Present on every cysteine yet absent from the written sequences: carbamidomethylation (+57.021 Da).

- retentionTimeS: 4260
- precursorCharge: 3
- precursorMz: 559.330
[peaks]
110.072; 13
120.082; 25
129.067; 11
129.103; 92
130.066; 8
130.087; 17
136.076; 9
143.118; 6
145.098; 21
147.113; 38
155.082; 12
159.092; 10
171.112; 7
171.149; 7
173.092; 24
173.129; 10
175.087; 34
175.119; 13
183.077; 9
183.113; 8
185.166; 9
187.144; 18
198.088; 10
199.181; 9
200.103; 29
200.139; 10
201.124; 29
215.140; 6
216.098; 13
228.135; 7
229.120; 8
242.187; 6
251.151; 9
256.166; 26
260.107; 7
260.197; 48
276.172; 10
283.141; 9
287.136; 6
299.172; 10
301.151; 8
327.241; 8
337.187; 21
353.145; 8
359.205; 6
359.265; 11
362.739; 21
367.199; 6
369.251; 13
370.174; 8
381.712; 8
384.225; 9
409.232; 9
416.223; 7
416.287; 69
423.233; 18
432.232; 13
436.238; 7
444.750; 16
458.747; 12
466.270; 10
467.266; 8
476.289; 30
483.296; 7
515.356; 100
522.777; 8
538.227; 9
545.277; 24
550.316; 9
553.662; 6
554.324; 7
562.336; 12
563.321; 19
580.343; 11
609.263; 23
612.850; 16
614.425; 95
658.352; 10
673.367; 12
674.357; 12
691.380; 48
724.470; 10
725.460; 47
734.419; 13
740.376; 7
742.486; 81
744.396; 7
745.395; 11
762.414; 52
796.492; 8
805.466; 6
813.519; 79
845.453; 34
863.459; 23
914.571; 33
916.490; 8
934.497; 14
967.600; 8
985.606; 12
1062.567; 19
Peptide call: KFSISQATAQVVGVLK - 99%
Modified residues: none
Molecular formula: C76H130N20O22
Bonds covered: 13 of 15
Protein match: F-actin-capping protein subunit alpha (capza1a, Q7ZUR4)
Species: Danio rerio
Precursor neutral mass: 1674.968 Da
Termini: one end was not made by the enzyme
Matched peaks:
147.113: y1 +K
260.197: y2 +L
359.265: y3 +V
416.287: y4 +G
515.356: y5 +V
614.425: y6 +V
742.486: y7 +Q
813.519: y8 +A
914.571: y9 +T
985.606: y10 +A
276.172: b2 +KF
476.289: b4 +SI
563.321: b5 +S
691.380: b6 +Q
762.414: b7 +A
381.712: b7^2+
863.459: b8 +T
432.232: b8^2+
934.497: b9 +A
1062.567: b10 +Q
129.103: y1-H2O
130.087: y1-NH3
242.187: y2-H2O
725.460: y7-NH3
796.492: y8-NH3
967.600: y10-H2O
673.367: b6-H2O
674.357: b6-NH3
337.187: b6-H2O^2+
744.396: b7-H2O
745.395: b7-NH3
845.453: b8-H2O
423.233: b8-H2O^2+
916.490: b9-H2O
458.747: b9-H2O^2+
522.777: b10-H2O^2+
734.419: a7
553.662: prec-NH3^3+
145.098: int(AT-CO)
155.082: int(AT-H2O)
173.092: int(AT)
173.129: int(SI-CO)
183.113: int(SI-H2O)
198.088: int(SQ-H2O)
200.103: int(QA)
200.139: int(QV-CO)
201.124: int(SI)
216.098: int(SQ)
228.135: int(QV)
256.166: int(VVG)
283.141: int(QAT-H2O)
287.136: int(SQA)
299.172: int(AQV)
301.151: int(QAT)
369.251: int(VGVL)
384.225: int(QVVG)
120.082: F immonium

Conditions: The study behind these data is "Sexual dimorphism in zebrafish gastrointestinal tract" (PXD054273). Sample organism: Danio rerio. The sample: material: gastrointestinal tract. The proteins were cleaved with trypsin. Acquired on Q Exactive HF with HCD.